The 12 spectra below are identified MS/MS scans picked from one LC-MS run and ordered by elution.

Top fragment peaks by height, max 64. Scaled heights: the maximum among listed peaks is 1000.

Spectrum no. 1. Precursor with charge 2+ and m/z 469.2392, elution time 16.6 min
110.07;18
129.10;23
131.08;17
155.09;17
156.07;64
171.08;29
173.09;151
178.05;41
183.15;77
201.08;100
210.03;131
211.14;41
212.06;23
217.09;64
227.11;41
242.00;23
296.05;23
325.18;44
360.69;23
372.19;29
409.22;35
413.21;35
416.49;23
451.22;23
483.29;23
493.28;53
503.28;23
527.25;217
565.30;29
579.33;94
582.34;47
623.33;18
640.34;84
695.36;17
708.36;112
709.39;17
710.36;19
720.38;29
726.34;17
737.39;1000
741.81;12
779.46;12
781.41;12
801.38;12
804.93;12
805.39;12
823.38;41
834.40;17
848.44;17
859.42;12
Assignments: 156.07 [y1+ +H], 227.11 [y2+ +A], 413.21 [y4+ +SV], 527.25 [y5+ +N], 640.34 [y6+ +L], 737.39 [y7+ +P], 201.08 [b2+ +AE], 623.33 [y6-NH3+], 720.38 [y7-NH3+], 360.69 [y7-NH3++], 848.44 [y8-H2O+], 173.09 [a2+], 183.15 [internal-PL-CO], 211.14 [internal-PL], 325.18 [internal-PLN]
Top candidate: AEPLNSVAH
How sure: 99%
Runners-up: none close
Mods: none; Backbone bonds with an ion: 6 of 8; Protein's organism: Homo sapiens; Precursor neutral mass: 936.464 Da

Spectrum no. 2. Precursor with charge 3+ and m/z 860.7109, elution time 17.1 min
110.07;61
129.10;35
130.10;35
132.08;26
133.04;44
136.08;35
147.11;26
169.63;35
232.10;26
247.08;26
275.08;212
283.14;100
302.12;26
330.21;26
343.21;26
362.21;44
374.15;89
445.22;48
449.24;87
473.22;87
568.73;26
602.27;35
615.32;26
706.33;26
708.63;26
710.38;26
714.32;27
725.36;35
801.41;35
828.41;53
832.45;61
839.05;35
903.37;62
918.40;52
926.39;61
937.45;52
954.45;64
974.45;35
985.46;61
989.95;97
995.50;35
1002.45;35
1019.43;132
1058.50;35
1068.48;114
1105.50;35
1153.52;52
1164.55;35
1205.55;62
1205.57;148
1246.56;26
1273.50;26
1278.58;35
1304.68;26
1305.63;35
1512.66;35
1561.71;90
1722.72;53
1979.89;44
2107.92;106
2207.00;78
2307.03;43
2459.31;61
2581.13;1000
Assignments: 147.11 [y1+ +K], 362.21 [y4+ +SGA], 449.24 [y5+ +S], 954.45 [y9+], 1068.48 [y10+ +N], 1205.55 [y11+ +H], 1561.71 [y14+ +PC(cam)V], 989.95 [y17++ +KEC(cam)], 2107.92 [y18+ +E], 2207.00 [y19+ +V], 1153.52 [y20++ +V], 275.08 [b3+ +GGC(cam)], 374.15 [b4+ +V], 473.22 [b5+ +V], 602.27 [b6+ +E], 1019.43 [b9+ +KEC(cam)], 1512.66 [b13+], 129.10 [y1-H2O+], 1722.72 [b15-H2O+], 247.08 [a3+], 110.07 [imm(H)], 133.04 [imm(C(cam))], 136.08 [imm(Y)]
Top candidate: GGC(cam)VVEKEC(cam)PC(cam)VHNNDLYSSGAK
How sure: 99%
Runners-up: none close
Mods: carbamidomethylation on C3, carbamidomethylation on C9 and carbamidomethylation on C11; Backbone bonds with an ion: 11 of 22; Protein's organism: Homo sapiens; Precursor neutral mass: 2579.111 Da

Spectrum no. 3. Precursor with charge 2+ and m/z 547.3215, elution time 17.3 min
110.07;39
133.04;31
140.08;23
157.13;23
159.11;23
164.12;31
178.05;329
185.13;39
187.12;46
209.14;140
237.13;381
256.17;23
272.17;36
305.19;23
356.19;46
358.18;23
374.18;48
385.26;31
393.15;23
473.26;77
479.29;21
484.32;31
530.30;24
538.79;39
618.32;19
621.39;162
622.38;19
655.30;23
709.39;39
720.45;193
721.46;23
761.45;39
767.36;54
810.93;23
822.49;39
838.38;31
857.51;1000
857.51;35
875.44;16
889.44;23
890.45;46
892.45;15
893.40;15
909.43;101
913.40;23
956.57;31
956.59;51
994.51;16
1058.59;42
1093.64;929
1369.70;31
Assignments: 272.17 [y2+ +PR], 385.26 [y3+ +L], 484.32 [y4+ +V], 621.39 [y5+ +H], 720.45 [y6+ +V], 857.51 [y7+ +H], 956.57 [y8+ +V], 237.13 [b2+ +HV], 374.18 [b3+ +H], 473.26 [b4+ +V], 709.39 [b6+ +HV], 209.14 [a2+], 1093.64 [precursor+], 110.07 [imm(H)]
Top candidate: HVHVHVLPR
How sure: 99%
Runners-up: none close
Mods: none; Backbone bonds with an ion: 7 of 8; Protein's organism: Homo sapiens; Precursor neutral mass: 1092.628 Da

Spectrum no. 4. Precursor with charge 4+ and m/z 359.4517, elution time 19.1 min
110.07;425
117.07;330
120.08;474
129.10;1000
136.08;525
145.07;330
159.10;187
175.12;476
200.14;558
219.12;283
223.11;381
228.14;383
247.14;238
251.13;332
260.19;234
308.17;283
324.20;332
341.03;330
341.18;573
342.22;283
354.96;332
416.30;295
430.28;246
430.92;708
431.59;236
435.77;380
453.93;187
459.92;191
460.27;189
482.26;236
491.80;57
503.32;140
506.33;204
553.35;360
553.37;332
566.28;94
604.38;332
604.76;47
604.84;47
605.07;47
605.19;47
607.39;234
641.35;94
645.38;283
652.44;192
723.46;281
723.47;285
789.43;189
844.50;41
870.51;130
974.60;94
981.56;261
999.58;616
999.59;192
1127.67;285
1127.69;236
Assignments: 175.12 [y1+ +R], 416.30 [y3+ +LK], 553.35 [y4+ +H], 652.44 [y5+ +V], 723.46 [y6+ +A], 435.77 [y7++ +F], 999.58 [y8+ +E], 1127.67 [y9+ +K], 430.92 [y10+++ +Y], 459.92 [y11+++ +S], 200.14 [y3-NH3++], 981.56 [y8-H2O+], 117.07 [a2+], 308.17 [internal-AVH], 110.07 [imm(H)], 136.08 [imm(Y)]
Top candidate: GSYKEFAVHLKR
How sure: 99%
Runners-up: none close
Mods: none; Backbone bonds with an ion: 10 of 11; Protein's organism: Homo sapiens; Precursor neutral mass: 1433.778 Da

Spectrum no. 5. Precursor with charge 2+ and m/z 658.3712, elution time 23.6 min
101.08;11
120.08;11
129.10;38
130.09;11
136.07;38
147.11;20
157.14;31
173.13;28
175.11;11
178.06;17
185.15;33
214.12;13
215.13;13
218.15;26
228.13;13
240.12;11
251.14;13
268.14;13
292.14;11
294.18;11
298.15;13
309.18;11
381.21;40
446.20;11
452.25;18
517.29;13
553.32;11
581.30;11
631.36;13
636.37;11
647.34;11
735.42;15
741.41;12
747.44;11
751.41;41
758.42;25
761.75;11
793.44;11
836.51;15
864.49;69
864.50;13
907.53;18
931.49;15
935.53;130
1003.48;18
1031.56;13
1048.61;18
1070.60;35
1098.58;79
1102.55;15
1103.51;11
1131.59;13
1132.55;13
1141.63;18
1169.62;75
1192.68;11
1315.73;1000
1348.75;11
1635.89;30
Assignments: 147.11 [y1+ +K], 218.15 [y2+ +A], 381.21 [y3+ +Y], 452.25 [y4+ +A], 636.37 [y6+ +AL], 1048.61 [y10+], 268.14 [b2+ +(pyro)-QR], 581.30 [b5+ +LAE], 751.41 [b7+ +VA], 864.49 [b8+ +L], 935.53 [b9+ +A], 1098.58 [b10+ +Y], 1169.62 [b11+ +A], 129.10 [y1-H2O+], 130.09 [y1-NH3+], 1031.56 [y10-NH3+], 1070.60 [a10+], 1315.73 [precursor+], 136.07 [imm(Y)]
Top candidate: (pyro)-QRLAEVALAYAK
How sure: 98%
Runners-up: none close
Mods: cyclisation to pyroglutamate on the N-terminus; Backbone bonds with an ion: 8 of 11; Protein's organism: Homo sapiens; Precursor neutral mass: 1314.728 Da

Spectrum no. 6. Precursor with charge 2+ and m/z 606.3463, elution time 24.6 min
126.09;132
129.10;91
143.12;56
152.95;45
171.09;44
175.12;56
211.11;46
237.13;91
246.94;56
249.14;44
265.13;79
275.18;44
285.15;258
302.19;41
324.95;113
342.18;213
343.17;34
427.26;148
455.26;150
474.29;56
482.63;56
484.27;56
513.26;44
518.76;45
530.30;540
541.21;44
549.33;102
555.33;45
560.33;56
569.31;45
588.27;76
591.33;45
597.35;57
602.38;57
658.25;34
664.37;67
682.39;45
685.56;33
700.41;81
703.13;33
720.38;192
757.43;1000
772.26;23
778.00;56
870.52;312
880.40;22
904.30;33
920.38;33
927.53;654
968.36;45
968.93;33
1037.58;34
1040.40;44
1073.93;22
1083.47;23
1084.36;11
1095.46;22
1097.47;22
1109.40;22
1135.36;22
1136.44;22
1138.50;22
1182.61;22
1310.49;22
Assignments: 530.30 [y5+], 757.43 [y7+ +NL], 870.52 [y8+ +L], 927.53 [y9+ +G], 285.15 [b4+], 342.18 [b5+ +G], 455.26 [b6+ +L], 569.31 [b7+ +N], 682.39 [b8+ +L], 1037.58 [b12+], 343.17 [y3-NH3+], 664.37 [b8-H2O+], 427.26 [a6+], 597.35 [precursor-H2O++]
Top candidate: AGGVGLNLIGANR
How sure: 99%
Runners-up: none close
Mods: none; Backbone bonds with an ion: 6 of 12; Precursor neutral mass: 1210.678 Da

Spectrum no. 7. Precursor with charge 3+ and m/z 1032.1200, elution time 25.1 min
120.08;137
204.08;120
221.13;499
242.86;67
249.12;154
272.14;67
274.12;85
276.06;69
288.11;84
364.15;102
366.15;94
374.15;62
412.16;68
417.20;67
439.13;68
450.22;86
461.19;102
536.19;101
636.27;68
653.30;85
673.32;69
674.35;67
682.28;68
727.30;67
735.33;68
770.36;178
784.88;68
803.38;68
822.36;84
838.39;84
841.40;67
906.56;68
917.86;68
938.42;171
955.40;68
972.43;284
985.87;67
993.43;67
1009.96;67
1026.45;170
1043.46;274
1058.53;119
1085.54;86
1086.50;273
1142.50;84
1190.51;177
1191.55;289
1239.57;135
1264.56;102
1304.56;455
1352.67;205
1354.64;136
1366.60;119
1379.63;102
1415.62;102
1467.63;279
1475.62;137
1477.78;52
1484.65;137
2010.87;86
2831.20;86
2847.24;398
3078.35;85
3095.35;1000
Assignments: 770.36 [y6+], 972.43 [y8+ +SD], 1043.46 [y9+ +A], 1190.51 [y10+ +F], 1304.56 [y11+ +N], 1467.63 [y12+ +Y], 249.12 [b2+ +TF], 364.15 [b3+ +D], 938.42 [b8+], 1239.57 [b11+ +FPG], 1352.67 [b12+ +L], 1026.45 [b17++], 955.40 [y8-NH3+], 221.13 [a2+], 439.13 [internal-C(cam)DY], 461.19 [internal-C(cam)RGS], 120.08 [imm(F)]
Top candidate: TFDGDVFRFPGLC(cam)DYNFASDC(cam)RGSYK
How sure: 90%
Runners-up: none close
Mods: carbamidomethylation on C13 and carbamidomethylation on C21; Backbone bonds with an ion: 11 of 25; Protein's organism: Homo sapiens; Precursor neutral mass: 3093.338 Da

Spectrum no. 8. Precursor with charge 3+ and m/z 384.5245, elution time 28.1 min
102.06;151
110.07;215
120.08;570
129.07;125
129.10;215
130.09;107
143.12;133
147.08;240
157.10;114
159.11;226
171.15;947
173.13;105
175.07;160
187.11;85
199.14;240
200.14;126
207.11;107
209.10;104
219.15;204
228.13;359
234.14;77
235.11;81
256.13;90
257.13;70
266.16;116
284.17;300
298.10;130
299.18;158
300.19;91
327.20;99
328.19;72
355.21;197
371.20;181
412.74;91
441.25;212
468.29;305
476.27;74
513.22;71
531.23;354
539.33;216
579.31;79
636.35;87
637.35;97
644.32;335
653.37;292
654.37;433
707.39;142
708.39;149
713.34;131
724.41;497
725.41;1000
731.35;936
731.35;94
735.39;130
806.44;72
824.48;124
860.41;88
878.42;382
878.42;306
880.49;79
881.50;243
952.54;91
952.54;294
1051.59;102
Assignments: 234.14 [y2+ +SK], 371.20 [y3+ +H], 531.23 [y4+ +C(cam)], 644.32 [y5+ +I], 731.35 [y6+ +S], 878.42 [y7+ +F], 175.07 [b2+ +SS], 129.10 [y1-H2O+], 513.22 [y4-H2O+], 713.34 [y6-H2O+], 860.41 [y7-H2O+], 256.13 [b3-H2O+], 147.08 [a2+], 110.07 [imm(H)], 120.08 [imm(F)]
Top candidate: SSVFSIC(cam)HSK
How sure: 99%
Runners-up: none close
Mods: carbamidomethylation on C7; Backbone bonds with an ion: 7 of 9; Protein's organism: Homo sapiens; Precursor neutral mass: 1150.552 Da
Probable second peptide in the scan: VVAGVANALAHK, charge 3, m/z 383.90; its peaks: 199.14 [b2+], 284.17 [y2+], 327.20 [b4+], 355.21 [y3+], 539.33 [y5+], 653.37 [y6+], 724.41 [y7+], 880.49 [y9+]

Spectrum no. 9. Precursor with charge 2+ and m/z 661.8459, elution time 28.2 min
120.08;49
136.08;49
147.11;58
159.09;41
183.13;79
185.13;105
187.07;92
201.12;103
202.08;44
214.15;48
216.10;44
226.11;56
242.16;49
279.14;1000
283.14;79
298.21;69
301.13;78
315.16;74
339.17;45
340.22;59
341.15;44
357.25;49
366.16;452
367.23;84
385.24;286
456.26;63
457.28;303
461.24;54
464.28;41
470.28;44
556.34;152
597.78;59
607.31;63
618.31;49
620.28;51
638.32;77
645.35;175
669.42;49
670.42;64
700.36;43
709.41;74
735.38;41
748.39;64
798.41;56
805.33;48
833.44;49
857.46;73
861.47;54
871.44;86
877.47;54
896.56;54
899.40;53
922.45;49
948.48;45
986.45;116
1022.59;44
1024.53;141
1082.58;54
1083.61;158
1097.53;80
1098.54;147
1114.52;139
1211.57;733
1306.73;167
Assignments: 147.11 [y1+ +K], 201.12 [b2+ +SI], 385.24 [b4+ +LA], 748.39 [b7+ +FDT], 367.23 [b4-H2O+], 357.25 [a4+], 120.08 [imm(F)]
Top candidate: SILAFDTVVDDK
How sure: 90%
Runners-up: none close
Mods: none; Backbone bonds with an ion: 4 of 11; Precursor neutral mass: 1321.677 Da

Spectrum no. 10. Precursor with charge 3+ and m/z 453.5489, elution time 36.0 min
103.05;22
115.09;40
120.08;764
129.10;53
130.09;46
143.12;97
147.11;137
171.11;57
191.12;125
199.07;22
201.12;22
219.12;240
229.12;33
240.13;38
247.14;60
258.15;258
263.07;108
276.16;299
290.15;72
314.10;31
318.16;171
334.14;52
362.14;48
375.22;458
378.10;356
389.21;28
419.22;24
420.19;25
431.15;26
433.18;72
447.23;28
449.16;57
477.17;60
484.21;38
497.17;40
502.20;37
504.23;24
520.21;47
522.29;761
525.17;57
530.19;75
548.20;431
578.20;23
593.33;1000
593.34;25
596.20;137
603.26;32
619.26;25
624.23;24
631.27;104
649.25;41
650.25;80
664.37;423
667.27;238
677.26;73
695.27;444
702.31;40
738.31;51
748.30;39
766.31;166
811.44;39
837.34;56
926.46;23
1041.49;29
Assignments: 147.11 [y1+ +K], 276.16 [y2+ +E], 375.22 [y3+ +V], 522.29 [y4+ +F], 593.33 [y5+ +A], 664.37 [y6+ +A], 811.44 [y7+ +F], 926.46 [y8+ +D], 1041.49 [y9+ +D], 171.11 [b2+ +AV], 433.18 [b4+ +M(ox)D], 548.20 [b5+ +D], 695.27 [b6+ +F], 766.31 [b7+ +A], 837.34 [b8+ +A], 129.10 [y1-H2O+], 130.09 [y1-NH3+], 258.15 [y2-H2O+], 484.21 [b5-CH4SO+], 530.19 [b5-H2O+], 631.27 [b6-CH4SO+], 677.26 [b6-H2O+], 702.31 [b7-CH4SO+], 748.30 [b7-H2O+], 143.12 [a2+], 290.15 [a3+], 520.21 [a5+], 738.31 [a7+], 201.12 [internal-VE-CO], 229.12 [internal-VE], 263.07 [internal-M(ox)D], 334.14 [internal-DFA], 362.14 [internal-VM(ox)D], 378.10 [internal-M(ox)DD], 447.23 [internal-AFVE], 477.17 [internal-VM(ox)DD], 525.17 [internal-M(ox)DDF], 120.08 [imm(F)]
Top candidate: AVM(ox)DDFAAFVEK
How sure: 99%
Runners-up: none close
Mods: oxidation on M3; Backbone bonds with an ion: 10 of 11; Protein's organism: Homo sapiens; Precursor neutral mass: 1357.625 Da

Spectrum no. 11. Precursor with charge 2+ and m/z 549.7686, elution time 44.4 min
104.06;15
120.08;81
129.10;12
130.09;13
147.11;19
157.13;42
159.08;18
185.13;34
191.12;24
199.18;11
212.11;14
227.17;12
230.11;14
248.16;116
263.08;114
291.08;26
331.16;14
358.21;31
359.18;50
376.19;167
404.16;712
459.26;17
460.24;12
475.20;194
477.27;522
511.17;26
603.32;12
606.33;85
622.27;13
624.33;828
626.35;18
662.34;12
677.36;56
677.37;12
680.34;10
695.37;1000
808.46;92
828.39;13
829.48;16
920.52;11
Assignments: 147.11 [y1+ +K], 477.27 [y5+], 624.33 [y6+ +F], 695.37 [y7+ +A], 404.16 [b4+], 475.20 [b5+ +A], 622.27 [b6+ +F], 129.10 [y1-H2O+], 358.21 [y4-H2O+], 459.26 [y5-H2O+], 460.24 [y5-NH3+], 606.33 [y6-H2O+], 677.36 [y7-H2O+], 230.11 [internal-TAG], 331.16 [internal-TTAG], 104.06 [imm(M)], 120.08 [imm(F)]
Top candidate: SGMQAFTTAGK
How sure: 90%
Runners-up: none close
Mods: none; Backbone bonds with an ion: 4 of 10; Precursor neutral mass: 1097.523 Da

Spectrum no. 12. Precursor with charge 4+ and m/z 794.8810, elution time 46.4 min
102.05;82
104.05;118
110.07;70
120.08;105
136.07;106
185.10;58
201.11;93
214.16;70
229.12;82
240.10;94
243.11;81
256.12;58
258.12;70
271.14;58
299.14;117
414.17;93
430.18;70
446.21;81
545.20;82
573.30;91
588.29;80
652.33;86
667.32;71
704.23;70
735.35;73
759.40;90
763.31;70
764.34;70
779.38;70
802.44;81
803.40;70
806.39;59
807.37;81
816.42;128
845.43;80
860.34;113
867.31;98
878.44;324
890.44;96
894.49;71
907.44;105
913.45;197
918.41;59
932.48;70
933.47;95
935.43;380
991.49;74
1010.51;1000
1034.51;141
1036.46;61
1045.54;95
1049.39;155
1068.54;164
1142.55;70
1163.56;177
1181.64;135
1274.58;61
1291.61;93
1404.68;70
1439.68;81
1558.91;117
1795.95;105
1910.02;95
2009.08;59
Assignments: 759.40 [y7+], 816.42 [y8+ +G], 913.45 [y9+ +P], 1010.51 [y10+ +P], 1439.68 [y14+], 588.29 [b5+], 735.35 [b6+ +F], 806.39 [b7+ +A], 935.43 [b8+ +E], 1034.51 [b9+ +V], 1163.56 [b10+ +E], 1291.61 [b11+ +Q], 1404.68 [b12+ +I], 918.41 [b8-NH3+], 1274.58 [b11-NH3+], 907.44 [a8+], 185.10 [internal-PS], 299.14 [internal-PSN], 430.18 [internal-PSNM], 102.05 [imm(E)], 104.05 [imm(M)], 120.08 [imm(F)], 136.07 [imm(Y)]
Top candidate: NPVNYFAEVEQIAFDPSNMPPGIEASPDK
How sure: 90%
Runners-up: none close
Mods: none; Backbone bonds with an ion: 13 of 28; Protein's organism: Homo sapiens; Precursor neutral mass: 3175.495 Da

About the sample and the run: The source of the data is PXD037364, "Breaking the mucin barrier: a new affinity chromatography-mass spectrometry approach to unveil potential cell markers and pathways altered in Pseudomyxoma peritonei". The study's record names Homo sapiens and Trypanosoma cruzi cruzi. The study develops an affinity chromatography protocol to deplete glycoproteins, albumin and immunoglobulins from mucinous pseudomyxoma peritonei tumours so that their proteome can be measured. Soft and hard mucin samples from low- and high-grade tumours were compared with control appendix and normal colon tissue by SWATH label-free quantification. Digestion: trypsin. These spectra were measured on TripleTOF 6600.